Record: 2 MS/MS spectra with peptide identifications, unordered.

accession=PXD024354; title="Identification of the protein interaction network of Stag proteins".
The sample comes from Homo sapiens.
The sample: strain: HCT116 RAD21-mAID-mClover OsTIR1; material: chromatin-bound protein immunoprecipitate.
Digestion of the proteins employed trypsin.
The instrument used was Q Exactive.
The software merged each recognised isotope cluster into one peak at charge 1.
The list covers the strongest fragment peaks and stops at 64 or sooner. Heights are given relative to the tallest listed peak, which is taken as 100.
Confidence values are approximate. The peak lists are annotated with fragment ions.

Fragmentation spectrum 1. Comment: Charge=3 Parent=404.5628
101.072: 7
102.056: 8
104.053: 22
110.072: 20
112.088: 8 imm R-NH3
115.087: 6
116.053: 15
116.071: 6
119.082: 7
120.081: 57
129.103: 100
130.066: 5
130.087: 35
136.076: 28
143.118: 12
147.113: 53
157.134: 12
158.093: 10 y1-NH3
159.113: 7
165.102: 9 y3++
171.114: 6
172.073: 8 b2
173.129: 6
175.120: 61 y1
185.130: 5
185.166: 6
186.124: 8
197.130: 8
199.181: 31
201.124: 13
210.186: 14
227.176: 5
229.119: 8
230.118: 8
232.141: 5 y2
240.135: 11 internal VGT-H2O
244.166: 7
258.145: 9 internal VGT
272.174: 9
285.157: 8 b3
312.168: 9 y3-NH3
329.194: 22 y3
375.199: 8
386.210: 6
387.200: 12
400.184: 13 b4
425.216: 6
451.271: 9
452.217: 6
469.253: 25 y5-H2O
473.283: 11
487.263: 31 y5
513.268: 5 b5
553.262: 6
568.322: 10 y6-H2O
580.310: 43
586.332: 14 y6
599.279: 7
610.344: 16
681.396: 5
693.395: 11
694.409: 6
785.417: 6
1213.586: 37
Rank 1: NGIDILVGTPGR 99%
Modifications: none | Molecular formula: C52H90N16O17 | Precursor neutral mass: 1210.667 Da

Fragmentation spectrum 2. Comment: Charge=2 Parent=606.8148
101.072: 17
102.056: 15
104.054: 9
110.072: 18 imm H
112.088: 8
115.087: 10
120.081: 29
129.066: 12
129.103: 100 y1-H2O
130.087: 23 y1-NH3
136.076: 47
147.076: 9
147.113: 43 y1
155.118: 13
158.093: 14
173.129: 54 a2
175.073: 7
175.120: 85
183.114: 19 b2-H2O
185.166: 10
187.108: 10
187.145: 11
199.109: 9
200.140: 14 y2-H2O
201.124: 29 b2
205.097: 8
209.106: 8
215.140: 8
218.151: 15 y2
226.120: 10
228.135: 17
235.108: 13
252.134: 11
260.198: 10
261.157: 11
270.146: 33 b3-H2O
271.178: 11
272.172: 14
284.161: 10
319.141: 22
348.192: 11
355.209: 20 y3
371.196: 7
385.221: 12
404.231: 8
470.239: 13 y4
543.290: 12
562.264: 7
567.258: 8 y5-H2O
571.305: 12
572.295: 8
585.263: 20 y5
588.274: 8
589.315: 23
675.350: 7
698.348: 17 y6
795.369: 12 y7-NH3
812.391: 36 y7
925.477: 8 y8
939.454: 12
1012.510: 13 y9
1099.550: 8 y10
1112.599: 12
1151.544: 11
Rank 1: LSSLNLDDHAK 99%
Modifications: none | Molecular formula: C51H85N15O19 | Protein: Small ribosomal subunit protein mS35 (MRPS35, P82673) | Location: 177-187 | Precursor neutral mass: 1211.615 Da